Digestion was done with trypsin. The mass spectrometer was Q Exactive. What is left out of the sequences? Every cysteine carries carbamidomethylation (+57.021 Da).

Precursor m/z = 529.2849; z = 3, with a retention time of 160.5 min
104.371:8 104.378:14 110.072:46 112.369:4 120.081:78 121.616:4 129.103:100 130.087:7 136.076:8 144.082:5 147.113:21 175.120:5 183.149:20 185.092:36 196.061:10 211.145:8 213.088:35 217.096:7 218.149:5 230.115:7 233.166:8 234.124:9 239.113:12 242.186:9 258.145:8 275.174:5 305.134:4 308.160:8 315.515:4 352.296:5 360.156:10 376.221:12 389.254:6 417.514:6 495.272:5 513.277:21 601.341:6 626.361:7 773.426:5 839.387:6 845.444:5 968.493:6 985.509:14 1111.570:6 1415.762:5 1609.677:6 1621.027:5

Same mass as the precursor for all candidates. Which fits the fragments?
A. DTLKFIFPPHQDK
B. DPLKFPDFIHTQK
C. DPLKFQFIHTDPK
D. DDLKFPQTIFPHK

DPLKFPDFIHTQK, listed as B. The number of matched b and y ions is 1 for A, 9 for B, 5 for C and 1 for D.

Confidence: 99%
Peak labels: imm H 110.07; imm F 120.08; y1-H2O+ 129.10; y1-NH3+ 130.09; y1+ 147.11; int PL-CO 183.15; a2+ 185.09; int PL 211.15; b2+ 213.09; int TQ 230.12; int HT 239.11; int LK 242.19; y2-NH3+ 258.15; y2+ 275.17; b3-H2O+ 308.16; int FPD 360.16; y3+ 376.22; int LKF 389.25; y4-H2O+ 495.27; y4+ 513.28; b5+ 601.34; y5+ 626.36; y6+ 773.43; y8-NH3+ 968.49; y8+ 985.51